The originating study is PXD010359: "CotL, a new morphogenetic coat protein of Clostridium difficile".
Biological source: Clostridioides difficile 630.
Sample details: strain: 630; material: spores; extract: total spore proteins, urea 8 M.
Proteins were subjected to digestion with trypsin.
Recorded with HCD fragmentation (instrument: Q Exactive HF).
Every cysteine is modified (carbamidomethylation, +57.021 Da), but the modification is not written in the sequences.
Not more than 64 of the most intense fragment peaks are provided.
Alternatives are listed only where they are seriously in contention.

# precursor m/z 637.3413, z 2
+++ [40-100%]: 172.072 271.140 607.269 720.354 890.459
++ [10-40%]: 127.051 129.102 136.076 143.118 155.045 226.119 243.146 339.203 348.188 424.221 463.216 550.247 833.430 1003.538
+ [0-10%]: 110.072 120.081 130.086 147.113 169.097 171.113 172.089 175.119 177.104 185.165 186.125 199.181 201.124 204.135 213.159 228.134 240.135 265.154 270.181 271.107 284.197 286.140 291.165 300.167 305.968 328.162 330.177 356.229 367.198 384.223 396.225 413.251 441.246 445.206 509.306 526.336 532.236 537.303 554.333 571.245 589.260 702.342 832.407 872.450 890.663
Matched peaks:
mz,ion
129.102,y1-H2O
130.086,y1-NH3
143.118,internal IG-CO
147.113,y1
155.045,b2-NH3
171.113,internal IG
172.072,b2
185.165,internal VI-CO
186.125,y2-H2O
204.135,y2
213.159,internal VI
243.146,a3
270.181,internal VIG
271.140,b3
284.197,internal IGI
291.165,y3
330.177,y4-H2O
348.188,y4
356.229,a4
367.198,b4-NH3
384.223,b4
413.251,a5
424.221,b5-NH3
441.246,b5
445.206,y5-H2O
463.216,y5
526.336,a6
532.236,y6-H2O
537.303,b6-NH3
550.247,y6
554.333,b6
589.260,y7-H2O
607.269,y7
702.342,y8-H2O
720.354,y8
833.430,y9
872.450,y10-H2O
890.459,y10
1003.538,y11
Peptide candidates:
#1 GNVIGIIGSN[Deamidated]GSGK | 99%
PTMs: deamidation on N10
Molecular formula: C53H92N16O20
Matched intensity: 85%
Protein: ABC transporter ATP-binding protein (cbiO, Q18D67)
Location: 29-42